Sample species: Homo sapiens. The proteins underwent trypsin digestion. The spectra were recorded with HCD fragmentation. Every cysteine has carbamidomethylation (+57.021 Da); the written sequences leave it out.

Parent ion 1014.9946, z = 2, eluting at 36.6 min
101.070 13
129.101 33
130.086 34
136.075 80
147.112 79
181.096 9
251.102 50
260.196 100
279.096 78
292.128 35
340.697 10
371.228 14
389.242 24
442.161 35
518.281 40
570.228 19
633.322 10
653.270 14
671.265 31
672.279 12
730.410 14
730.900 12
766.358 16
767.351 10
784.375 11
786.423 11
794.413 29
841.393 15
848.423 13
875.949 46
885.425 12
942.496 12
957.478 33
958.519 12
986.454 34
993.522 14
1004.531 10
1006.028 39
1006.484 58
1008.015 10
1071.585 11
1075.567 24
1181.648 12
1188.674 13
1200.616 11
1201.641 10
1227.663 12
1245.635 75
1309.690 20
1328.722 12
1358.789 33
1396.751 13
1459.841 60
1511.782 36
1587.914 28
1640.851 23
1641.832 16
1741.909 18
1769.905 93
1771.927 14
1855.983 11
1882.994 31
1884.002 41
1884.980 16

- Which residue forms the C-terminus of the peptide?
  That is lysine (K).

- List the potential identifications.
  #1 DYYQTLGLARGASDEEIK (prob. 0.99)

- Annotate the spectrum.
  101.070 -> imm Q, 129.101 -> y1-H2O, 130.086 -> y1-NH3, 136.075 -> imm Y, 147.112 -> y1, 251.102 -> a2, 260.196 -> y2, 279.096 -> b2, 292.128 -> internal YQ, 371.228 -> y3-H2O, 389.242 -> y3, 442.161 -> b3, 518.281 -> y4, 671.265 -> b5, 794.413 -> y15²⁺, 875.949 -> y16²⁺, 957.478 -> y17²⁺, 1006.484 -> prec-NH3²⁺, 1245.635 -> y12